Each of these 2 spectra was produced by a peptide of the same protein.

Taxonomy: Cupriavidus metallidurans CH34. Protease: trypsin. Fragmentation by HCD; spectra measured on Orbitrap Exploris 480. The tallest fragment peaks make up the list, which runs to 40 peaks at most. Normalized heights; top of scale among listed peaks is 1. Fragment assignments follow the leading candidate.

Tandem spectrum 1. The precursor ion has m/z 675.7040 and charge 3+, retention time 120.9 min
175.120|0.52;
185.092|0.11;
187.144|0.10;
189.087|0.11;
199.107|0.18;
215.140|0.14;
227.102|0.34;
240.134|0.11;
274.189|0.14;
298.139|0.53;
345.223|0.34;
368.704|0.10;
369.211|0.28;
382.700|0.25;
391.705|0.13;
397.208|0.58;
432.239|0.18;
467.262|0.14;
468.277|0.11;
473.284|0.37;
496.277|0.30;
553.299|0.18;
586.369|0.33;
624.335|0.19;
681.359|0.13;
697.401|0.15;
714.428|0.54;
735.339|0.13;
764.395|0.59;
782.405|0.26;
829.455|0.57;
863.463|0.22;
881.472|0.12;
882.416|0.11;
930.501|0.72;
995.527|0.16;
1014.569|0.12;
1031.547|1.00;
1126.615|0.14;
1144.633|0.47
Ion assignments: 175.120: y1 +R; 274.189: y2 +V; 345.223: y3 +A; 473.284: y4 +Q; 586.369: y5 +L; 714.428: y6 +Q; 829.455: y7 +D; 930.501: y8 +T; 1031.547: y9 +T; 1144.633: y10 +L; 227.102: b2 +PE; 298.139: b3 +A; 397.208: b4 +V; 496.277: b5 +V; 553.299: b6 +G; 624.335: b7 +A; 681.359: b8 +G; 782.405: b9 +T; 881.472: b10 +V; 697.401: y6-NH3; 1126.615: y10-H2O; 764.395: b9-H2O; 863.463: b10-H2O; 199.107: a2; 369.211: a4; 187.144: int. LT-CO; 215.140: int. LT
Putative IDs: {"PEAVVGAGTVLTTDQLQAVR": "almost certain"}

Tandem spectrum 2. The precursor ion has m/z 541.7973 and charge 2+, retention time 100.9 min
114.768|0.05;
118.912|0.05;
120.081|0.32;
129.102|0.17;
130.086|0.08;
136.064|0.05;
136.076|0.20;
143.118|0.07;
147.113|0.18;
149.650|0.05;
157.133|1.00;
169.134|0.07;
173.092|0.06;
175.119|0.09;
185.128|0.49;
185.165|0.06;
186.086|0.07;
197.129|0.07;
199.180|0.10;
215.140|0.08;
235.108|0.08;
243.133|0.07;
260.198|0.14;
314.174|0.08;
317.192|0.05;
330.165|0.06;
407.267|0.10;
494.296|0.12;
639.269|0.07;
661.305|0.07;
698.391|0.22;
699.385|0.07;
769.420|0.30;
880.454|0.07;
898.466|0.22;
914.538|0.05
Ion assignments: 147.113: y1 +K; 260.198: y2 +L; 407.267: y3 +F; 494.296: y4 +S; 698.391: y6 +GF; 769.420: y7 +A; 898.466: y8 +E; 185.128: b2 +AL; 314.174: b3 +E; 129.102: y1-H2O; 130.086: y1-NH3; 880.454: y8-H2O; 157.133: a2; 215.140: int. LE-CO; 235.108: int. FS; 243.133: int. LE; 120.081: imm. F
Putative IDs: {"ALEAGFSFLK": "almost certain"}

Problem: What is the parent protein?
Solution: 2-dehydro-3-deoxy-phosphogluconate aldolase (eda, Q1LDZ6).

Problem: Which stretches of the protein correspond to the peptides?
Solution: PEAVVGAGTVLTTDQLQAVR (65-84), ALEAGFSFLK (124-133).

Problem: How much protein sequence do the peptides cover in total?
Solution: Coverage by residue: 30 of 213 (14%).